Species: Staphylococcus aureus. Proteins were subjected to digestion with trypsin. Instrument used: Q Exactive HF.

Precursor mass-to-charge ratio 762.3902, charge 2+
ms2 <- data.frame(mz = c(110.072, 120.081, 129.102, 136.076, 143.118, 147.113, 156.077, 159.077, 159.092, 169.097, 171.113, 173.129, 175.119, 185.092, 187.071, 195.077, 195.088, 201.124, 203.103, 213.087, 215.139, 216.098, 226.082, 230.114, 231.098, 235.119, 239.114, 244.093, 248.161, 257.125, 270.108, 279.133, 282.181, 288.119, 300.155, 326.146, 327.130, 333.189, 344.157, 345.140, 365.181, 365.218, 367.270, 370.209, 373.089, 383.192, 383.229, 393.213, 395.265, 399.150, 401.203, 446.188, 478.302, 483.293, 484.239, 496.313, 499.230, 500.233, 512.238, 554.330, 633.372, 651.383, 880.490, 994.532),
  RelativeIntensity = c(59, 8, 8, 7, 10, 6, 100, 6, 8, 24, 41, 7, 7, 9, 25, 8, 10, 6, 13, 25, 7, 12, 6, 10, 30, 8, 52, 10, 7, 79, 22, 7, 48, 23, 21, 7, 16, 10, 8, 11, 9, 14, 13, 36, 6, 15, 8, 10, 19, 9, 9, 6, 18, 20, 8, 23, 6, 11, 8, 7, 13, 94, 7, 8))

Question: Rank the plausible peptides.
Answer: LGETENTQPALLTH, very strong, 99%

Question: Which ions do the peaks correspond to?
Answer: y1+ 156.08, y2+ 257.13, y3+ 370.21, y4+ 483.29, y5+ 554.33, y6+ 651.38, y8+ 880.49, y9+ 994.53, b2+ 171.11, b3+ 300.16, b4+ 401.20, y2-H2O+ 239.11, y6-H2O+ 633.37, b4-H2O+ 383.19, b5-H2O+ 512.24, a2+ 143.12, GE-CO internal 159.08, PA internal 169.10, GE internal 187.07, ET-CO internal 203.10, ET-H2O internal 213.09, LT internal 215.14, NT internal 216.10, EN-H2O internal 226.08, TQ internal 230.11, ET internal 231.10, EN internal 244.09, GET-H2O internal 270.11, PAL internal 282.18, GET internal 288.12, NTQ-H2O internal 326.15, TEN-H2O internal 327.13, NTQ internal 344.16, TEN internal 345.14, PALL internal 395.27, TENT internal 446.19, PALLT internal 496.31, H immonium 110.07

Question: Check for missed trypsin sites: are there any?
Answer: None.